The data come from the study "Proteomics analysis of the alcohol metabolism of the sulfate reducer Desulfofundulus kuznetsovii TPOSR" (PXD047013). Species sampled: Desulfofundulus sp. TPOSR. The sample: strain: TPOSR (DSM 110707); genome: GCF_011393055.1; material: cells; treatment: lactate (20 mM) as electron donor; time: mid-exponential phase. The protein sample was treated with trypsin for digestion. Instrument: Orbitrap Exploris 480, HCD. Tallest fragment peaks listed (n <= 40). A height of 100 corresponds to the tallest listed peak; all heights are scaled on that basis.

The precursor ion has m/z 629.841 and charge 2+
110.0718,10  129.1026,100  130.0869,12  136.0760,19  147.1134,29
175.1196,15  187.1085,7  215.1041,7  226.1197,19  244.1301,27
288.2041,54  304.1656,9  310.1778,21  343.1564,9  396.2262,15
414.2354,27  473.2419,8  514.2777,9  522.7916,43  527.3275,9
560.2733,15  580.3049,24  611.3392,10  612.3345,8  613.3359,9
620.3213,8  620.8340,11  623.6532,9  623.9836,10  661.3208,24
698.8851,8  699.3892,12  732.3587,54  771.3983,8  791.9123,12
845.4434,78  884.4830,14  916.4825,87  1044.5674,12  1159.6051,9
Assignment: VDKALATSYYK
Estimated probability: 0.99
PTMs: none; Formula: C58H91N13O18; Share of listed intensity explained: 73%; Residues whose order the peaks leave open: none
Peak assignments:
110.0718,10[unknown]  129.1026,100[y1-H2O]  130.0869,12[y1-NH3]  136.0760,19[Y immonium]  147.1134,29[y1]
175.1196,15[unknown]  187.1085,7[a2]  215.1041,7[b2]  226.1197,19[unknown]  244.1301,27[DK internal]
288.2041,54[unknown]  304.1656,9[unknown]  310.1778,21[y2]  343.1564,9[unknown]  396.2262,15[b4-H2O]
414.2354,27[b4]  473.2419,8[y3]  514.2777,9[y9-NH3++]  522.7916,43[y9++]  527.3275,9[unknown]
560.2733,15[y4]  580.3049,24[y10++]  611.3392,10[unknown]  612.3345,8[unknown]  613.3359,9[unknown]
620.3213,8[unknown]  620.8340,11[prec-H2O++]  623.6532,9[unknown]  623.9836,10[unknown]  661.3208,24[y5]
698.8851,8[unknown]  699.3892,12[unknown]  732.3587,54[y6]  771.3983,8[unknown]  791.9123,12[unknown]
845.4434,78[y7]  884.4830,14[unknown]  916.4825,87[y8]  1044.5674,12[y9]  1159.6051,9[y10]